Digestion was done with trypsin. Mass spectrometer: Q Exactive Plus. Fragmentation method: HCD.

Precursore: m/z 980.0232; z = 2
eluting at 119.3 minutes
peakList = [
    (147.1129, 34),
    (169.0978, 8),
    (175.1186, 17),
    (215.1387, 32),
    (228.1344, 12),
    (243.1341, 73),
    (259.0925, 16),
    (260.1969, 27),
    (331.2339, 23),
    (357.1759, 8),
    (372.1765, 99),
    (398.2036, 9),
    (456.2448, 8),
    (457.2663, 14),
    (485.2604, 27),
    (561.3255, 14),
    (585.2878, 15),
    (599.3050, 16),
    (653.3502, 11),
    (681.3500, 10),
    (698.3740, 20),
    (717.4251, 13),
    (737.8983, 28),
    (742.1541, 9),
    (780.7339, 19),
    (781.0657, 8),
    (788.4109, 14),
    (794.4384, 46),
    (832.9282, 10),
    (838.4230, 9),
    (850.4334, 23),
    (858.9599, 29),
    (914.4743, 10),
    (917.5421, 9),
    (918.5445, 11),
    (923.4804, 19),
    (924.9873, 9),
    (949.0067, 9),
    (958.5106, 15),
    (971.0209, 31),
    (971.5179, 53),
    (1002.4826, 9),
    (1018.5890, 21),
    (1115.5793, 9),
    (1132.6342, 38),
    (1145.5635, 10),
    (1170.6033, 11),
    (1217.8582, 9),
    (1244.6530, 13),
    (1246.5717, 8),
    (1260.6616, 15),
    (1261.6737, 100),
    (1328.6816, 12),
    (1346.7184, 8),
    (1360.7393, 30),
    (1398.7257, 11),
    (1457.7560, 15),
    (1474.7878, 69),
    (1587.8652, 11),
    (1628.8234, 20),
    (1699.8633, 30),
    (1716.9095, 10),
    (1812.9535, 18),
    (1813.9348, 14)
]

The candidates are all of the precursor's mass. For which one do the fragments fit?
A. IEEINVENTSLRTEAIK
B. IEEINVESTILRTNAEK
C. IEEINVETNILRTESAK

A, peptide IEEINVENTSLRTEAIK. Matched b and y ions by option: 26 for A, 17 for B and 18 for C.

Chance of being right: 99%
Fragment ions:
- 147.1129: y1
- 215.1387: a2
- 228.1344: int IN
- 243.1341: b2
- 259.0925: int EE
- 260.1969: y2
- 331.2339: y3
- 357.1759: int EIN
- 372.1765: b3
- 456.2448: int EINV
- 457.2663: a4
- 485.2604: b4
- 561.3255: y5
- 599.3050: b5
- 681.3500: b6-NH3
- 698.3740: b6
- 717.4251: y6
- 737.8983: y13^2+
- 794.4384: y14^2+
- 850.4334: b15^2+
- 858.9599: y15^2+
- 914.4743: y16-H2O^2+
- 917.5421: y8
- 918.5445: y8 isotope
- 923.4804: y16^2+
- 971.0209: parent-H2O^2+
- 971.5179: parent-NH3^2+
- 1018.5890: y9
- 1132.6342: y10
- 1244.6530: y11-NH3
- 1261.6737: y11
- 1360.7393: y12
- 1398.7257: b12
- 1457.7560: y13-NH3
- 1474.7878: y13
- 1587.8652: y14
- 1628.8234: b14
- 1699.8633: b15
- 1716.9095: y15